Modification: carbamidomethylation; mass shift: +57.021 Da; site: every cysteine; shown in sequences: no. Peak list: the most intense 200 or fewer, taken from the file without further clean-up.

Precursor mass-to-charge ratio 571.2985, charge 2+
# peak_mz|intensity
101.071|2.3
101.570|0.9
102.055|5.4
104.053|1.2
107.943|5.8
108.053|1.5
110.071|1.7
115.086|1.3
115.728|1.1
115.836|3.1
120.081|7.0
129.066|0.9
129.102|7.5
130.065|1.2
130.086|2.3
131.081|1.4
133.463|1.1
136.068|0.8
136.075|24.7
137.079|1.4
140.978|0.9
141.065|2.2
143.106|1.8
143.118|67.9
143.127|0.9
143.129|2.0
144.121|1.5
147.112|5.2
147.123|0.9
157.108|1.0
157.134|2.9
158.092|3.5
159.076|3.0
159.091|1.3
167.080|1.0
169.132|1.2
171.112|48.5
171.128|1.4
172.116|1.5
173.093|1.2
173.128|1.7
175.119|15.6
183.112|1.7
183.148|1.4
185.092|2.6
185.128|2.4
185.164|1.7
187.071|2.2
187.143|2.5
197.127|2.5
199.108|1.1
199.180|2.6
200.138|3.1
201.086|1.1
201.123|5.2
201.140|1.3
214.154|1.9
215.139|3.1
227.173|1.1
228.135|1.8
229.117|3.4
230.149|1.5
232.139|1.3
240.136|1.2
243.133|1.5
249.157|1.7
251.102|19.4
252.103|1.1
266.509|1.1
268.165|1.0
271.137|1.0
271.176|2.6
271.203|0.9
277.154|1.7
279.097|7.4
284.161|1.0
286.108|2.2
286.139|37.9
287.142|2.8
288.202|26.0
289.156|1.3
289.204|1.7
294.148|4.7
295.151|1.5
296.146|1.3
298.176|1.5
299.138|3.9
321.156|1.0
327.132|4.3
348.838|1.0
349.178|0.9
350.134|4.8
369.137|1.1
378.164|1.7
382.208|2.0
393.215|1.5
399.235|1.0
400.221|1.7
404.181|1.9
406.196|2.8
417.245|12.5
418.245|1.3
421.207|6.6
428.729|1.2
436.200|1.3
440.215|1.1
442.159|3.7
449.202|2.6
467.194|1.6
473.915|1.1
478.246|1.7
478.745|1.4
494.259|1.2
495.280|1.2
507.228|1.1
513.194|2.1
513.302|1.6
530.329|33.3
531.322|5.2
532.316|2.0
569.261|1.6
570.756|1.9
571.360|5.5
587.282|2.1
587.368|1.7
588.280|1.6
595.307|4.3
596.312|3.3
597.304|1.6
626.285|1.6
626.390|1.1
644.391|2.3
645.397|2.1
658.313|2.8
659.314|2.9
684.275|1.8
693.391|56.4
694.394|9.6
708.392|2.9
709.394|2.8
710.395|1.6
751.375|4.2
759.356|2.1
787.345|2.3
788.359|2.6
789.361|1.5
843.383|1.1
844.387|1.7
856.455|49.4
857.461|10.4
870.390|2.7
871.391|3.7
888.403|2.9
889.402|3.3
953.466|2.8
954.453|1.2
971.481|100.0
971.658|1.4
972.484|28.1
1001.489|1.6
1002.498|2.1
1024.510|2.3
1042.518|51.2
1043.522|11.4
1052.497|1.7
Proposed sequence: VADYYLELR (99%)
Modifications: none
Formula: C53H80N12O16
Calculated mass: 1140.5815 Da
Precursor error: +0.8 ppm
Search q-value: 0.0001
Protein's organism: Marchantia polymorpha
Neutral mass: 1140.582 Da
Peaks accounted for: 102.055 = E immonium | 136.075 = Y immonium | 137.079 = Y immonium M+1 | 143.118 = a(2) | 144.121 = a(2) M+1 | 157.108 = y(1)-H2O | 158.092 = y(1)-NH3 | 159.076 = int AD-CO | 171.112 = b(2) | 172.116 = b(2) M+1 | 175.119 = y(1) | 187.071 = int AD | 215.139 = int LE-CO | 243.133 = int LE | 249.157 = int YL-CO | 251.102 = int DY-CO | 252.103 = int DY-CO M+1 | 271.176 = y(2)-NH3 | 277.154 = int YL | 279.097 = int DY | 286.139 = b(3) | 287.142 = b(3) M+1 | 288.202 = y(2) | 289.204 = y(2) M+1 | 299.138 = int YY-CO | 327.132 = int YY | 350.134 = int ADY | 399.235 = y(3)-H2O | 400.221 = y(3)-NH3 | 406.196 = int YLE | 417.245 = y(3) | 418.245 = y(3) M+1 | 421.207 = a(4) | 428.729 = y(6)^2 | 440.215 = int YYL | 442.159 = int DYY | 449.202 = b(4) | 513.194 = int ADYY | 513.302 = y(4)-NH3 | 530.329 = y(4) | 569.261 = int YYLE | 693.391 = y(5) | 694.394 = y(5) M+1 | 856.455 = y(6) | 857.461 = y(6) M+1 | 953.466 = y(7)-H2O | 954.453 = y(7)-NH3 | 971.481 = y(7) | 972.484 = y(7) M+1 | 1024.510 = y(8)-H2O | 1042.518 = y(8) | 1043.522 = y(8) M+1
Further peaks fit a co-eluting peptide: ERDVSAETLLTTVM(ox)K [z=3] - 147.112 = y(1) | 294.148 = y(2) | 393.215 = y(3) | 595.307 = y(5) | 658.313 = b(6) | 708.392 = y(6) | 888.403 = b(8) | 1001.489 = b(9)

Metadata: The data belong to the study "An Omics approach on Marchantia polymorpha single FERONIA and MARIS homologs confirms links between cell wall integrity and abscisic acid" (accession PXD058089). Origin (species): Marchantia polymorpha. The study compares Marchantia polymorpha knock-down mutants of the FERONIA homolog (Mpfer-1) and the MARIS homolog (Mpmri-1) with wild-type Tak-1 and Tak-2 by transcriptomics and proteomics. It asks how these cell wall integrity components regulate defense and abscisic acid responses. For digestion, trypsin was used. Fragmentation was carried out by HCD, with Q Exactive Plus as the instrument.